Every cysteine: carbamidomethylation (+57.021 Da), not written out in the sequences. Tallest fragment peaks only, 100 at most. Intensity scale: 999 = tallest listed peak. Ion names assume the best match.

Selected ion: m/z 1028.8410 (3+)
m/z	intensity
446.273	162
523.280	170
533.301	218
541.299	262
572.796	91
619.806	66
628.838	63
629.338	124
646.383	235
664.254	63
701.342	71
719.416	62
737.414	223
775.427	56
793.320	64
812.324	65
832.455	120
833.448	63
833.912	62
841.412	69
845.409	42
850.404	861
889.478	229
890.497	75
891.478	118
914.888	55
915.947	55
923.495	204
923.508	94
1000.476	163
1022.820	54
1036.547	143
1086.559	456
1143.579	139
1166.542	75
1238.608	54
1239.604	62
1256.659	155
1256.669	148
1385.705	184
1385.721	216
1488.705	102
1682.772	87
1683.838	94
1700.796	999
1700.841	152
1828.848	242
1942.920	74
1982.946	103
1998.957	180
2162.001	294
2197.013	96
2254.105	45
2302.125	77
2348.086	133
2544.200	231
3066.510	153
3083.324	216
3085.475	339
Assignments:
- 446.273: y4
- 533.301: y5
- 646.383: y6
- 775.427: y7
- 832.455: y8
- 889.478: y9
- 1036.547: y10
- 1238.608: y12
- 619.806: y12²⁺
- 701.342: y13²⁺
- 1488.705: y14
- 850.404: y16²⁺
- 1828.848: y17
- 1998.957: y19
- 2162.001: y20
- 2348.086: y21
- 2544.200: y23
- 541.299: b5
- 737.414: b7
- 923.495: b8
- 1086.559: b9
- 1143.579: b10
- 1256.669: b11
- 1385.705: b12
- 1683.838: b15
- 1682.772: y16-NH3
- 523.280: b5-H2O
- 719.416: b7-H2O
- 1022.820: precursor-H2O³⁺
- 664.254: int PNSYSD
- 1239.604: y12 iso1
Hits:
1) QLPTTPVWYGLEPNSYSDFGGELSTVAR - confident
Formula: C140H206N34O45; Error: +4.4 ppm; Explained intensity: 59%; Bonds covered: 17 of 27; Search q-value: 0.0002; Observed mass: 3083.501 Da; Residues whose order the peaks leave open: Q1-T5, P6-V7, P13-N14, S17-D18, T25-R28

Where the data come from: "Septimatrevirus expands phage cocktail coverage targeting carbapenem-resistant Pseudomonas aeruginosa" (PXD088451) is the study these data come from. Proteins were cut into peptides with trypsin. The measurements were made on timsTOF HT.